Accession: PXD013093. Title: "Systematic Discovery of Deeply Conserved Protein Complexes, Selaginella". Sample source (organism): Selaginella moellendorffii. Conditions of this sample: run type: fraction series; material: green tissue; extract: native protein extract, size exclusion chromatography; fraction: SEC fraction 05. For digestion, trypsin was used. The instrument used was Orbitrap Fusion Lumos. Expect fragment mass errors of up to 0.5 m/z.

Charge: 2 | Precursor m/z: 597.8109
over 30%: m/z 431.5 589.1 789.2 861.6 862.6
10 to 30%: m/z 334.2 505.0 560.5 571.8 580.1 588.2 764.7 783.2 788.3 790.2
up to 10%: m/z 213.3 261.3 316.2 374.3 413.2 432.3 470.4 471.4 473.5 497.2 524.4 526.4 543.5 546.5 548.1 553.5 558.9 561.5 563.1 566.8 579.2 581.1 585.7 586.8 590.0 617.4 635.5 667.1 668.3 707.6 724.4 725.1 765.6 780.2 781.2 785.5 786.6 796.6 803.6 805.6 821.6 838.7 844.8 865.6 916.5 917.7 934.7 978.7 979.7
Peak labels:
y2	261.3
b3-H2O	316.2
b3	334.2
y3	374.3
b4-H2O	413.2
y8(2+)	431.5
b5-H2O	470.4
b5-H2O iso1	471.4
y4	473.5
y9(2+)	505.0
y5-NH3	543.5
y5	560.5
y5 iso1	561.5
precursor-H2O(2+)	589.1
b6-H2O	617.4
b6	635.5
y6	707.6
y7	764.7
y7 iso1	765.6
b8-H2O	803.6
b8	821.6
y8	861.6
y8 iso1	862.6
b9-H2O	916.5
b9-H2O iso1	917.7
b9	934.7
Ranking:
  EGFPGFSVINK 99%
Modified residues: none
Molecular formula: C56H83N13O16
Monoisotopic mass: 1193.6081 Da
Intensity explained: 56%
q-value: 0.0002
Order not fixed by the main ion series: E1-G2, N10-K11